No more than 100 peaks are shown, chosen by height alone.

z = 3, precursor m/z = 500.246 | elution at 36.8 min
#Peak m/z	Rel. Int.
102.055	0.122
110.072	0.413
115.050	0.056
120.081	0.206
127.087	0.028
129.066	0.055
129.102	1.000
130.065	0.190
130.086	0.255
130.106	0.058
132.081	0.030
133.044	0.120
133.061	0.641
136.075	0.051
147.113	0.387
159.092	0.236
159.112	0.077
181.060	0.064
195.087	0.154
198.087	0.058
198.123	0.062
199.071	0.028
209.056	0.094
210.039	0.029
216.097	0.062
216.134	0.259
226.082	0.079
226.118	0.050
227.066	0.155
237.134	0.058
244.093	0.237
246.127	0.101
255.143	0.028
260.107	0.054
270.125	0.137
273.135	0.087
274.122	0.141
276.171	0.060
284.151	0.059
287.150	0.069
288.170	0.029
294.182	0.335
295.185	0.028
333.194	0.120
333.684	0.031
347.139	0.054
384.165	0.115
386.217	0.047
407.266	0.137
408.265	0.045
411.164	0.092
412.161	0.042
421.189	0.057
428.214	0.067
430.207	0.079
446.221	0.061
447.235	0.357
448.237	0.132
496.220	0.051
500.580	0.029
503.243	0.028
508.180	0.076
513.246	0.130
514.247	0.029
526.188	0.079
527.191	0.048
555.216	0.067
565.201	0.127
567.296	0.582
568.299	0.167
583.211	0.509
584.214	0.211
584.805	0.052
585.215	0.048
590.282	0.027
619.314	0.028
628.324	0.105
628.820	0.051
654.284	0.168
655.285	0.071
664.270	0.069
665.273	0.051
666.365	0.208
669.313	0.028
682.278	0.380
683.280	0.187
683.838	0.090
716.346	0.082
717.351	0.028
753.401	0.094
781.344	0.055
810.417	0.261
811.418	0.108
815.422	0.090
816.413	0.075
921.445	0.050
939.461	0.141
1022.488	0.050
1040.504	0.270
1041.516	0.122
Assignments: Imm-E = 102.055; Imm-F = 120.081; y1-H2O = 129.102; y1-NH3 = 130.086; y1-H2O iso1 = 130.106; Imm-C(cam) = 133.044; y1 = 147.113; a2 = 216.097; b2-H2O = 226.082; b2-NH3 = 227.066; b2 = 244.093; y2-H2O = 276.171; y4²⁺ = 284.151; y2 = 294.182; y2 iso1 = 295.185; y5²⁺ = 333.684; internal SVC[+57.0215] = 347.139; y3 = 407.266; internal C[+57.0215]LF = 421.189; y4 = 567.296; y4 iso1 = 568.299; y10²⁺ = 584.805; y11-H2O²⁺ = 619.314; y11²⁺ = 628.324; y11²⁺ iso1 = 628.820; y5 = 666.365; y12-NH3²⁺ = 683.838; y6 = 753.401; y7 = 810.417; y7 iso1 = 811.418; y8-H2O = 921.445; y8 = 939.461; y9-H2O = 1022.488; y9 = 1040.504; y9 iso1 = 1041.516
Rank 1: DQSKTEGSVC[+57.0215]LFK - almost certain
Modifications: carbamidomethylation on C10 | Chemical formula: C63H103N17O23S | Matched intensity: 45% | Bond coverage: 11 of 12 | Protein match: A-kinase anchor protein 4 (AKAP4, Q5JQC9) | Position in protein: 89-101 | Taxon: Homo sapiens | Neutral mass: 1497.716 Da

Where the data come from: The biological material was derived from Homo sapiens. Sample details: material: ejaculated spermatozoa. Enzyme used for proteolysis: trypsin. The fragmentation method was HCD.